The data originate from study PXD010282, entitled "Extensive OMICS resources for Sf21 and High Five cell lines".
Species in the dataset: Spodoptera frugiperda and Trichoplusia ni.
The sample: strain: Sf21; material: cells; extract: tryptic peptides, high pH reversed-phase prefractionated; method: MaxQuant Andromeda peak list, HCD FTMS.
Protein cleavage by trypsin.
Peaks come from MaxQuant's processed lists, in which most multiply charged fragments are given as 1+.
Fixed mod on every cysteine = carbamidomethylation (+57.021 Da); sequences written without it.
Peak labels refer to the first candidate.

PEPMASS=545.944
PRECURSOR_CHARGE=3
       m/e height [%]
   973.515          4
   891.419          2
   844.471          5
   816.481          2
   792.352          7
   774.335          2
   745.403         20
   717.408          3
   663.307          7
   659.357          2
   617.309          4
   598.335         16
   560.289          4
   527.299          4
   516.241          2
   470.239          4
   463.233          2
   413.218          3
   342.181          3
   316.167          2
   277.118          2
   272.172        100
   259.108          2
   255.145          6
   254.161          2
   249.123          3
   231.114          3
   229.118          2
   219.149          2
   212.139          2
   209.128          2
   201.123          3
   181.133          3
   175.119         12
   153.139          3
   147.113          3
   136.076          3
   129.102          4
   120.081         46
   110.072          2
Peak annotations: y1 = 175.119, y2 = 272.172, y4 = 516.241, y5 = 663.307, y6 = 792.352, y7 = 891.419, b5 = 527.299, b6 = 598.335, b7 = 745.403, b8 = 844.471, b9 = 973.515, y2-H2O = 254.161, y2-NH3 = 255.145, y6-H2O = 774.335, a7 = 717.408, a8 = 816.481, internal VE-CO = 201.123, internal VE = 229.118, internal EF-CO = 249.123, internal EF-H2O = 259.108, internal EF = 277.118, internal PFA = 316.167, internal PPF = 342.181, internal PPFA = 413.218, internal PFAF = 463.233, internal PPFAF = 560.289, internal PPFAFV = 659.357, Imm-F = 120.081
Proposed peptide: KGPPFAFVEFEDPR
Certainty: 99%
Other possibilities: nothing close
Elemental formula: C78H110N18O21
Calculated monoisotopic mass: 1634.8093 Da
Explained intensity: 89%
Bonds covered: 8 of 13
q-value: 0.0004
Measured neutral mass: 1634.810 Da
Residues whose order the peaks leave open: K1-F5, E11-D12